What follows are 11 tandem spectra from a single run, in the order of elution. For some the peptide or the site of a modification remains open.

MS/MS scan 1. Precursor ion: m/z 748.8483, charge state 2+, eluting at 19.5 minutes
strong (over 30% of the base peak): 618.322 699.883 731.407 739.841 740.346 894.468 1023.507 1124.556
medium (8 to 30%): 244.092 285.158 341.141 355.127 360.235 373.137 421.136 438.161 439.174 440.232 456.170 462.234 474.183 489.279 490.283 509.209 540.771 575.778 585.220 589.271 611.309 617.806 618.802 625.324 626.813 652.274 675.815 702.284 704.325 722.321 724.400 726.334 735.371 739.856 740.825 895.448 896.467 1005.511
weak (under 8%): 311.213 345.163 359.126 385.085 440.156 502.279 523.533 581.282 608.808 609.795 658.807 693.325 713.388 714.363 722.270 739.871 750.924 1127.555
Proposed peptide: EDQTEYLEEK[Carbamidomethyl]R
P(correct): 75%
Close rivals: none of these, probability 25%
Ion assignments:
360.235: y2
489.279: y3
618.322: y4
731.407: y5
894.468: y6
1023.507: y7
1124.556: y8
626.813: y9^2+
373.137: b3
474.183: b4
713.388: y5-18
1005.511: y7-18
617.806: y9-18^2+
675.815: y10-17^2+
355.127: b3-18
456.170: b4-18
585.220: b5-18
739.841: parent-18^2+
244.092: internal-DQ
740.346: parent-18^2+ 13C

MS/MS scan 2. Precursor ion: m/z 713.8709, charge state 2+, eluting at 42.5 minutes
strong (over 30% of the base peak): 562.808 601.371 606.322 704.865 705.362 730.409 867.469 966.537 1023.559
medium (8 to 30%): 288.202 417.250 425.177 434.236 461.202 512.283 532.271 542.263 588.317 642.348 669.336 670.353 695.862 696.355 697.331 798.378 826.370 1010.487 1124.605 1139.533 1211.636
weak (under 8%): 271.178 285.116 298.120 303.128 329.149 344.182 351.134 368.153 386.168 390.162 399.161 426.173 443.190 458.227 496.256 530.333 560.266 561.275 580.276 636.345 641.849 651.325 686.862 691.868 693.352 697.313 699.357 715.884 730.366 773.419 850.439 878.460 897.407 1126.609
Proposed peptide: SGASTGVHEALELR
P(correct): 99%
PTMs: none; Elemental formula: C59H99N19O22; Theoretical neutral mass: 1425.7212 Da; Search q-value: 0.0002
Ion assignments:
288.202: y2
417.250: y3
530.333: y4
601.371: y5
730.409: y6
867.469: y7
434.236: y7^2+
966.537: y8
1023.559: y9
512.283: y9^2+
1124.605: y10
562.808: y10^2+
1211.636: y11
606.322: y11^2+
641.849: y12^2+
670.353: y13^2+
303.128: b4
461.202: b6
560.266: b7
697.331: b8
826.370: b9
897.407: b10
1010.487: b11
1139.533: b12
271.178: y2-17
850.439: y7-17
285.116: b4-18
386.168: b5-18
443.190: b6-18
542.263: b7-18
532.271: a7
669.336: a8
798.378: a9
704.865: parent-18^2+
705.362: parent-17^2+

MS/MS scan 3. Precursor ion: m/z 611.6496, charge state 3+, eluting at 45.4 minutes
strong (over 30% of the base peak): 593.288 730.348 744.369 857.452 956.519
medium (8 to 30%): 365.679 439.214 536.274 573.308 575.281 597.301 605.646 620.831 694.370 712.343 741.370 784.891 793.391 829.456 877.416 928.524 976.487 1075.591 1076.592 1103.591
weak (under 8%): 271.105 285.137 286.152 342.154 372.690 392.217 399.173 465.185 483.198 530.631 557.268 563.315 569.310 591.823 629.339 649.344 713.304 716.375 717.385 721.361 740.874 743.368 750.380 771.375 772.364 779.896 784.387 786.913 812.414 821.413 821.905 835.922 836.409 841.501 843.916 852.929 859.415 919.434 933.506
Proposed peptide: no confident match

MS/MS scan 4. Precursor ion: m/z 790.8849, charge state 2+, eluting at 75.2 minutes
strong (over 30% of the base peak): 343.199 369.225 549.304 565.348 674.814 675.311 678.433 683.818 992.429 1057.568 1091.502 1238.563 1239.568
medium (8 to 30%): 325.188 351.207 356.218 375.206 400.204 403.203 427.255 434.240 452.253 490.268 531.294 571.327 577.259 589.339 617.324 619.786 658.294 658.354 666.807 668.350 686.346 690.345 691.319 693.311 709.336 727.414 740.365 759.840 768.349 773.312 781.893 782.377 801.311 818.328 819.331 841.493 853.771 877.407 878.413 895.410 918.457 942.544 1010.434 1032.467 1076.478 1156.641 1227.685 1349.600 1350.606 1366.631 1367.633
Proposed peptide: TIQFVD[Dehydrated]WC[Carbamidomethyl]PTGFK
P(correct): 90%
PTMs: dehydration on D6 and carbamidomethylation on C8; Elemental formula: C75H105N17O19S; Theoretical neutral mass: 1579.7493 Da; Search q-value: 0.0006
Ion assignments:
351.207: y3
452.253: y4
549.304: y5
709.336: y6
895.410: y7
992.429: y8
1091.502: y9
1238.563: y10
619.786: y10^2+
1366.631: y11
683.818: y11^2+
740.365: y12^2+
343.199: b3
490.268: b4
589.339: b5
686.346: b6
1032.467: b8
434.240: y4-18
531.294: y5-18
691.319: y6-18
877.407: y7-18
1349.600: y11-17
674.814: y11-18^2+
675.311: y11-17^2+
325.188: b3-18
571.327: b5-18
668.350: b6-18
658.354: a6
782.377: parent-17^2+
375.206: internal-QFV
1239.568: y10 13C
1350.606: y11-17 13C
1367.633: y11 13C

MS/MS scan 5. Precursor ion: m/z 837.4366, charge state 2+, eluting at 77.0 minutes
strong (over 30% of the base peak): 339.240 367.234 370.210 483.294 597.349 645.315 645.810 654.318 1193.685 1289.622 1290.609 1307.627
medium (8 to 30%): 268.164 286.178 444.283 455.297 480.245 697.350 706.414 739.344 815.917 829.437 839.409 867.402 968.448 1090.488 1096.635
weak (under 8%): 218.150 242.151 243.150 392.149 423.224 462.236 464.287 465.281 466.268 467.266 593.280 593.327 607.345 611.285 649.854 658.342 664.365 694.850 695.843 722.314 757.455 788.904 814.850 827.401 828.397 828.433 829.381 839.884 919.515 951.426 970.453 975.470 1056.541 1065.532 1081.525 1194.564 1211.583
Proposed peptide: ALT[Dehydrated]VPELTQQMFDAK
P(correct): 40%
Close rivals: ALTVPE[Dehydrated]LTQQMFDAK, probability 5%; none of these, probability 55%
Ion assignments (first sequence):
218.150: y2
480.245: y4
611.285: y5
739.344: y6
867.402: y7
968.448: y8
1081.525: y9
1307.627: y11
654.318: y11^2+
268.164: b3
367.234: b4
464.287: b5
593.327: b6
706.414: b7
462.236: y4-18
593.280: y5-18
722.314: y6-17
951.426: y8-17
1289.622: y11-18
1290.609: y11-17
645.315: y11-18^2+
645.810: y11-17^2+
694.850: y12-18^2+
339.240: a4
828.433: parent-18^2+
697.350: internal-PELTQQ

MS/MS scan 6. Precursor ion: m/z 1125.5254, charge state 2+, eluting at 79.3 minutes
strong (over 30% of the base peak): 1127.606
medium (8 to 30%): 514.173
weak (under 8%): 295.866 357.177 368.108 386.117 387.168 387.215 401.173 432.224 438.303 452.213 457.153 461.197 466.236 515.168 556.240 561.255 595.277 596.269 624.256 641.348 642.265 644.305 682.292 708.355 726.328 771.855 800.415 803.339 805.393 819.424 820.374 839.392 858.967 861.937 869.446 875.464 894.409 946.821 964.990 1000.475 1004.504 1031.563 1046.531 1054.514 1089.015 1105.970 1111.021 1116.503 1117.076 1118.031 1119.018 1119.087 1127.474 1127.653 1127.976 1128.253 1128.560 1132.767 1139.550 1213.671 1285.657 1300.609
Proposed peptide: C[Carbamidomethyl]N[Ammonia-loss]QAGKPVIC[Carbamidomethyl]ATQMLESMTK
P(correct): 25%
Close rivals: C[Carbamidomethyl]NQ[Ammonia-loss]AGKPVIC[Carbamidomethyl]ATQMLESMTK, probability 15%; none of these, probability 60%
Ion assignments (first sequence):
466.236: y4
595.277: y5
708.355: y6
839.392: y7
1139.550: y10
386.117: b3
457.153: b4
514.173: b5
642.265: b6
771.855: b14^2+
368.108: b3-18
624.256: b6-18
820.374: b8-18
1116.503: parent-18^2+

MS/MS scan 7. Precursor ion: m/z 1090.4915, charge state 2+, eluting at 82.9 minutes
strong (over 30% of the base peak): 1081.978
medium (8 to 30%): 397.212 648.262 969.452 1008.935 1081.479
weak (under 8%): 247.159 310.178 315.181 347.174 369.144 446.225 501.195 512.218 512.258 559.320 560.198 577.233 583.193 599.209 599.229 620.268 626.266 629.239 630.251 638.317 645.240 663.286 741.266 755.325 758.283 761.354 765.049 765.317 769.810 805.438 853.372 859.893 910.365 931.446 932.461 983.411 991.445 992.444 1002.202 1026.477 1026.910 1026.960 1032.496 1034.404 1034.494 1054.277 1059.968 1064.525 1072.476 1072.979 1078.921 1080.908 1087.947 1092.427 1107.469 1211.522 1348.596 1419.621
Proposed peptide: QAFDDAIAELDTLNEDSYK with a sodium ion in place of a proton (+21.982 Da) (unlocalised)
P(correct): 90%
Ion assignments:
310.178: y2
397.212: y3
755.325: y6
969.452: y8
1348.596: y11
1419.621: y12
859.893: y15^2+
347.174: b3
577.233: b5
648.262: b6
761.354: b7
983.411: b9
1211.522: b11
560.198: b5-17
630.251: b6-18
620.268: a6
1081.479: parent-18^2+
1081.978: parent-17^2+

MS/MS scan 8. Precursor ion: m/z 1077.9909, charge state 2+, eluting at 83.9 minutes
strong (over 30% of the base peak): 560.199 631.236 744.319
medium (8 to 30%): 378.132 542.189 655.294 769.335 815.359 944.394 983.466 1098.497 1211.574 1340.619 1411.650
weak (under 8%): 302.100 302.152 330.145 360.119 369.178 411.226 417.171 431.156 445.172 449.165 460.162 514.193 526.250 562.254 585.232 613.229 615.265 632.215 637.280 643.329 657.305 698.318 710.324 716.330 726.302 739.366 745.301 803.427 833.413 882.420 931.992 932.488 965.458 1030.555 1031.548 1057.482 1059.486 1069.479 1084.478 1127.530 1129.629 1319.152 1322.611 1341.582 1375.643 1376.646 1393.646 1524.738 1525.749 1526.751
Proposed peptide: Q[Ammonia-loss]AFDDAIAELDTLNEDTYK
P(correct): 70%
Close rivals: none of these, probability 30%
Ion assignments:
411.226: y3
526.250: y4
655.294: y5
769.335: y6
882.420: y7
983.466: y8
1098.497: y9
1211.574: y10
1340.619: y11
1411.650: y12
1524.738: y13
330.145: b3
445.172: b4
560.199: b5
631.236: b6
744.319: b7
815.359: b8
944.394: b9
1057.482: b10
637.280: y5-18
965.458: y8-18
1322.611: y11-18
1393.646: y12-18
542.189: b5-18
613.229: b6-18
726.302: b7-18
302.152: a3
1069.479: parent-17^2+
302.100: internal-DDA
378.132: internal-FDD
449.165: internal-AFDD
1525.749: y13 13C
1526.751: y13 13C2

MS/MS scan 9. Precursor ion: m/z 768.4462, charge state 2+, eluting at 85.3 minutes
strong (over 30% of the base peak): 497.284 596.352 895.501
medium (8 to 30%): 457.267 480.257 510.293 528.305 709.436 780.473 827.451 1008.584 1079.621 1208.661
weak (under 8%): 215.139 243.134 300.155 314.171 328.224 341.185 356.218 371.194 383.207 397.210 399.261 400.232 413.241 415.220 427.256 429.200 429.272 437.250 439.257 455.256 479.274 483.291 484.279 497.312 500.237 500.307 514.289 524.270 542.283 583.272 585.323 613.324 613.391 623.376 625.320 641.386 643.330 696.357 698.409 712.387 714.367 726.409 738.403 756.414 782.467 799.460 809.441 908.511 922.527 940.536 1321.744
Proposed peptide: TLLEALDAIVPPQR
P(correct): 99%
PTMs: none; Elemental formula: C69H118N18O21; Theoretical neutral mass: 1534.8719 Da; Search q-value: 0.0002
Ion assignments:
400.232: y3
497.284: y4
596.352: y5
709.436: y6
780.473: y7
895.501: y8
1008.584: y9
1079.621: y10
1208.661: y11
1321.744: y12
215.139: b2
328.224: b3
457.267: b4
528.305: b5
641.386: b6
756.414: b7
827.451: b8
940.536: b9
383.207: y3-17
479.274: y4-18
480.257: y4-17
439.257: b4-18
510.293: b5-18
623.376: b6-18
738.403: b7-18
809.441: b8-18
922.527: b9-18
429.272: a4
500.307: a5
613.391: a6
799.460: a8
243.134: internal-LE
300.155: internal-ALD
314.171: internal-LEA
356.218: internal-LLE
371.194: internal-ALDA
413.241: internal-LDAI
427.256: internal-LLEA
429.200: internal-EALD

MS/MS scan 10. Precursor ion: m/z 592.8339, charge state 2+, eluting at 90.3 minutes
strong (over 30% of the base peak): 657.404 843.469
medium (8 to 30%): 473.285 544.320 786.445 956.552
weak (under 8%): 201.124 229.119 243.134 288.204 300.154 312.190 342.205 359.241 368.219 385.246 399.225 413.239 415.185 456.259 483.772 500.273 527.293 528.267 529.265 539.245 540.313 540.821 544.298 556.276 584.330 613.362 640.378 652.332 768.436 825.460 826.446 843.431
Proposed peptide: no peptide assigned

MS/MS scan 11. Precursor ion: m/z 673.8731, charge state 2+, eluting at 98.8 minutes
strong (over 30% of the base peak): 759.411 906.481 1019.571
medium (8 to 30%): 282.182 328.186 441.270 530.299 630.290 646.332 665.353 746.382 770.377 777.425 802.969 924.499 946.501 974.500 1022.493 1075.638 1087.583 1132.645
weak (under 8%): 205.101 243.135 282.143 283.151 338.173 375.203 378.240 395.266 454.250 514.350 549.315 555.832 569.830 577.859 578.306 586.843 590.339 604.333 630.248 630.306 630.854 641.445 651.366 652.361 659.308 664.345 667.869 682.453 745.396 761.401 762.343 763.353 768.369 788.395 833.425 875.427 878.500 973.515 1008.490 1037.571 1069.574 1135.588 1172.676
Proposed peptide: no peptide assigned

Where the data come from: The origin of the sample is Adineta vaga. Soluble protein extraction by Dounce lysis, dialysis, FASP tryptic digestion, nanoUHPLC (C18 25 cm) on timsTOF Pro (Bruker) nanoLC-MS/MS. Sample conditions: material: whole animal soluble protein extract. Digestion of the proteins employed trypsin. Spectrometer: timsTOF Pro.